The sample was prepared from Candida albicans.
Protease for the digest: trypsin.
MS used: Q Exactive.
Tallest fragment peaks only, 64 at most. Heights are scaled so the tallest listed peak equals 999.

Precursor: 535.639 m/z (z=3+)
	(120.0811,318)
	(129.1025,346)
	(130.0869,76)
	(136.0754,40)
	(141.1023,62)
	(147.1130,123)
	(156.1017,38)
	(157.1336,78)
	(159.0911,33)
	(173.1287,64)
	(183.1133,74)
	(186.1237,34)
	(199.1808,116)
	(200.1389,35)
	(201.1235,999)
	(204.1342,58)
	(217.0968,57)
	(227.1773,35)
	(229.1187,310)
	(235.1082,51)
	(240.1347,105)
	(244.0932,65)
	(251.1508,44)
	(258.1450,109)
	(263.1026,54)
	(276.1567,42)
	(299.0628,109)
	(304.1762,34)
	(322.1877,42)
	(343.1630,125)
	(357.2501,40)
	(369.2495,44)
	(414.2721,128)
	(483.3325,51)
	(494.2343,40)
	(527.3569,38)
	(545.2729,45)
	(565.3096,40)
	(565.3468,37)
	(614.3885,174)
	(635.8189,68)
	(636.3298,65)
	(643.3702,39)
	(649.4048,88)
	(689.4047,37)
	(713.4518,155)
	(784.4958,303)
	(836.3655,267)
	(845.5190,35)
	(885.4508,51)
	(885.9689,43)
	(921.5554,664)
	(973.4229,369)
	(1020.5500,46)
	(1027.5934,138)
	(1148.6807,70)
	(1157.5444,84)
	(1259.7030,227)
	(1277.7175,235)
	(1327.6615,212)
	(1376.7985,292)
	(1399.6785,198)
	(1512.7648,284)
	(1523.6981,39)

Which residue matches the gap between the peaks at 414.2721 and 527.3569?
The step is 113.0848; leucine or isoleucine (L/I) has residue mass 113.0841 and matches it.

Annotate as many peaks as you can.
y1-H2O 129.10, y1-NH3 130.09, y1 147.11, a2 201.12, b2 229.12, int. AVS-H2O 240.13, int. EN 244.09, int. IH 251.15, int. AVS 258.15, int. IHA 322.19, int. VEN 343.16, y3 357.25, y4 414.27, int. ENIH 494.23, y5 527.36, y6 614.39, y7 713.45, y8 784.50, y9 921.56, y11 1148.68, y12-H2O 1259.70, y12 1277.72, y13 1376.80

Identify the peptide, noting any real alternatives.
DLVENIHAVSIGPLK [0.99]

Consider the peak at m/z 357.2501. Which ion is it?
Peak at m/z 357.2501, assigned y3: the last 3 residues (PLK), charge 1+.

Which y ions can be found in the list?
y1, y3, y4, y5, y6, y7, y8, y9, y11, y12 and y13.